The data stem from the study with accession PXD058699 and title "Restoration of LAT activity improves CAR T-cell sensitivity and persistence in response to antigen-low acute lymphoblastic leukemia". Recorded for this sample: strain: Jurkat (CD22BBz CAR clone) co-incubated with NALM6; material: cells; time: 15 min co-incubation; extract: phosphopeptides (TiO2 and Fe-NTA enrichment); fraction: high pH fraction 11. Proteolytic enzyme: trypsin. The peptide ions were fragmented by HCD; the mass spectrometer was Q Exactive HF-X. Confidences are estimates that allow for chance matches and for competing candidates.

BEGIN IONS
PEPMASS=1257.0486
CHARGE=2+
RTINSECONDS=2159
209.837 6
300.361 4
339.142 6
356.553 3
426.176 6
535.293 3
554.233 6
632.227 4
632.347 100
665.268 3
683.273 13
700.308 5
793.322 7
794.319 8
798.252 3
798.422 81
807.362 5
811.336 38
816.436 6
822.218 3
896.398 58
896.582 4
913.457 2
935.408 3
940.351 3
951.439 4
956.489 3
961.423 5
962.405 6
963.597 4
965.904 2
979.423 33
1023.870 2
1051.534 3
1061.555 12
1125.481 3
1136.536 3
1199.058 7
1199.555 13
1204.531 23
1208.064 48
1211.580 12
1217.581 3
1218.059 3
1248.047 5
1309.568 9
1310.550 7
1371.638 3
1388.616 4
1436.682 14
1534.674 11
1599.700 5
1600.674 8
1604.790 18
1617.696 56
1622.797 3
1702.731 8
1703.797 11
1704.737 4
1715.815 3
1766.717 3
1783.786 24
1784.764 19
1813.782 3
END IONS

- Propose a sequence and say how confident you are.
  GSGHSQEQPAPQPSGGDPS[Phospho]PPQER[Label:13C(6)] - 99%

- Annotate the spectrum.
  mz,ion
339.14,b4
426.18,b5
535.29,y4
554.23,b6
632.35,y5
665.27,b7-H2O
683.27,b7
793.32,b8-H2O
794.32,b8-NH3
798.42,y7-H3PO4
811.34,b8
896.40,y7
913.46,y8-H3PO4
961.42,b10-H2O
962.41,b10-NH3
979.42,b10
1125.48,y10
1204.53,b12
1208.06,precursor-H3PO4++
1211.58,y12-H3PO4
1248.05,precursor-H2O++
1309.57,y12
1388.62,b14
1436.68,y14-H3PO4
1534.67,y14
1599.70,b17-H2O
1600.67,b17-NH3
1604.79,y16-H3PO4
1617.70,b17
1702.73,y16
1783.79,b19-H3PO4
1813.78,y17-NH3

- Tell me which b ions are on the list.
  b4, b5, b6, b7, b8, b10, b12, b14 and b17.

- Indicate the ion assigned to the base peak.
  The m/z 632.347 peak is y5, meaning the last 5 residues (PPQER), charge 1+.